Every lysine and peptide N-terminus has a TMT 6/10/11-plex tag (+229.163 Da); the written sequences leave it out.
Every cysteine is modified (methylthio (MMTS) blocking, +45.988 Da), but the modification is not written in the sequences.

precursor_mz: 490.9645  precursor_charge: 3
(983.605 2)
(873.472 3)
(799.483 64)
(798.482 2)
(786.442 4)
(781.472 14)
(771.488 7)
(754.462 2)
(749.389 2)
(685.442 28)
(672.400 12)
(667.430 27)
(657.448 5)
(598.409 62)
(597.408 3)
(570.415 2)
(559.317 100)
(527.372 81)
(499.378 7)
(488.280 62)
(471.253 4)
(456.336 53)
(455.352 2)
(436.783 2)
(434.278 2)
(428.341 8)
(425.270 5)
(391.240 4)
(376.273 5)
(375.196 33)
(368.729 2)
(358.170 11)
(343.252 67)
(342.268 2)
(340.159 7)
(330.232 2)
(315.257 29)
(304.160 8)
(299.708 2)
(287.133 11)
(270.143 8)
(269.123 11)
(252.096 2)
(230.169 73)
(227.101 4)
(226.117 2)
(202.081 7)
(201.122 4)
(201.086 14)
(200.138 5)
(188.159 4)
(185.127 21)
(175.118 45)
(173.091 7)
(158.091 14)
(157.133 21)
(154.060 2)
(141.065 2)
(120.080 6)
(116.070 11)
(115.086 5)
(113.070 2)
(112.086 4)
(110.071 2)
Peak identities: 559.32 y5 | 527.37 b3 | 230.17 intact tag | 343.25 b1 | 799.48 b6 | 598.41 b4 | 488.28 y4 | 456.34 b2 | 175.12 y1 | 375.20 y3 | 315.26 a1 | 685.44 b5 | 667.43 b5-H2O | 185.13 internal-IA | 157.13 internal-IA-CO | 781.47 b6-H2O | 201.09 internal-AE | 158.09 y1-NH3 | 672.40 y6 | 358.17 y3-NH3 | 287.13 y2-NH3 | 428.34 a2 | 304.16 y2 | 202.08 internal-SN | 771.49 a6 | 499.38 a3 | 173.09 internal-AE-CO | 657.45 a5 | 112.09 immonium R-NH3 | 471.25 y4-NH3 | 786.44 y7 | 873.47 y8 | 570.42 a4 | 983.61 b8
Rank 1: IIAASNIALAER
Probability correct: 0.99
PTMs: only the fixed ones | Theoretical neutral mass: 1469.8769 Da | Mass error: -3.5 ppm | Bonds covered: 11 of 11 | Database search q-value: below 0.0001 | From protein: Inositol monophosphatase 1 (Impa1, P97697) | Protein's organism: Rattus norvegicus | Order taken from the database: none

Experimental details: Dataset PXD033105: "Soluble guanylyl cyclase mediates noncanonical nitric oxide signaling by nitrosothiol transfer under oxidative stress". Organisms in this study: Mus musculus and Rattus norvegicus. Protein cleavage by trypsin. The mass spectrometer was Q Exactive HF.